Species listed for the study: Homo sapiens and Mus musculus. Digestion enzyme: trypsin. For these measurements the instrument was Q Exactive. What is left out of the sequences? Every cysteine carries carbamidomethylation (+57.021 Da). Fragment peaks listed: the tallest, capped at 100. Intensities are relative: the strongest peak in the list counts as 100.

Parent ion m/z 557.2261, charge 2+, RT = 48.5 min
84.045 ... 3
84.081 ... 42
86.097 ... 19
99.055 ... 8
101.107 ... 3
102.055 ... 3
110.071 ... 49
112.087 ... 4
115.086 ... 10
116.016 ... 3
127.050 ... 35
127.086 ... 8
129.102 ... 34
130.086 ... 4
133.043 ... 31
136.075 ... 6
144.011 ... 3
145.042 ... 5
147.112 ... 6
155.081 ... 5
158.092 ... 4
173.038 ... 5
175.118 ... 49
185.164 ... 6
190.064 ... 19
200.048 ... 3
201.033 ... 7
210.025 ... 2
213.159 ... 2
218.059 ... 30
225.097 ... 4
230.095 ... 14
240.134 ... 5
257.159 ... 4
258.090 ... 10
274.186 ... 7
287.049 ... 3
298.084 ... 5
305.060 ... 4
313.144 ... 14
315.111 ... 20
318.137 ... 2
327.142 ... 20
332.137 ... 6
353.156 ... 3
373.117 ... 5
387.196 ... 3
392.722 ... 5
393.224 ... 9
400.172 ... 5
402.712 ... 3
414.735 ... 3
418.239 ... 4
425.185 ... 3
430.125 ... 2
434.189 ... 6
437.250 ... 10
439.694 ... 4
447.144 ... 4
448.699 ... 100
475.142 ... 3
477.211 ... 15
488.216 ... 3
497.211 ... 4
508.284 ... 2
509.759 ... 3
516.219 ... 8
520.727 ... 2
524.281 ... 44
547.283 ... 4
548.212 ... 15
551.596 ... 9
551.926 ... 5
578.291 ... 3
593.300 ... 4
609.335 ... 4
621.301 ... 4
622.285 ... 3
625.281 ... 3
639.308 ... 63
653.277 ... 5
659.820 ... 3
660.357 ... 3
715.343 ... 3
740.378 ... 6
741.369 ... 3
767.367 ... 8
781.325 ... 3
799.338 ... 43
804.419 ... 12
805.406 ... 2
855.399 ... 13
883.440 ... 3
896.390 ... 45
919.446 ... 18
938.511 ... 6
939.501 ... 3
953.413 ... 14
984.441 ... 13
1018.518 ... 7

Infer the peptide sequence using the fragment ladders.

Taking the precursor at m/z 557.2261 with its charge of 2+, we get a neutral mass of 1112.438 Da.

y series, read from the C-terminus, beginning at water plus a proton (19.018):
y1 175.118: +156.100 = R
y2 274.186: +99.068 = V
y3 437.250: +163.064 = Y
y4 524.281: +87.031 = S
y5 639.308: +115.027 = possibly D
y6 799.338: +160.030 = C(+57.02)
y7 896.390: +97.052 = P
y8 953.413: +57.023 = G
The whole peptide (MH+) lies 160.03 above the last y ion, matching C(+57.02)

b ions: N-terminus first, starting mass one proton (1.007):
b2 218.059: +217.052 = tentatively C(+57.02) + G, order unknown
b3 315.111: +97.052 = P
b4 475.142: +160.031 = C(+57.02)

That gives CGPC[gap 115.027]SYVR; these steps do not settle the rest.

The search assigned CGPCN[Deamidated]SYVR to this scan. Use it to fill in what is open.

- N[Deamidated]: calculated 115.027, observed 115.027
The whole peptide comes to 1112.438 Da, against 1112.438 measured.

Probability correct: 0.99
Matched peaks: 112.087 is imm. R-NH3, 127.086 is int. GP-CO, 133.043 is a1, 136.075 is imm. Y, 155.081 is int. GP, 158.092 is y1-NH3, 175.118 is y1, 190.064 is a2, 200.048 is b2-H2O, 218.059 is b2, 230.095 is int. PC-CO, 257.159 is y2-NH3, 258.090 is int. PC, 274.186 is y2, 315.111 is b3, 373.117 is int. PCN[Deamidated], 400.172 is y6 2+, 437.250 is y3, 439.694 is y7-H2O 2+, 447.144 is a4, 448.699 is y7 2+, 475.142 is b4, 477.211 is y8 2+, 524.281 is y4, 621.301 is y5-H2O, 622.285 is y5-NH3, 639.308 is y5, 781.325 is y6-H2O, 799.338 is y6, 896.390 is y7, 953.413 is y8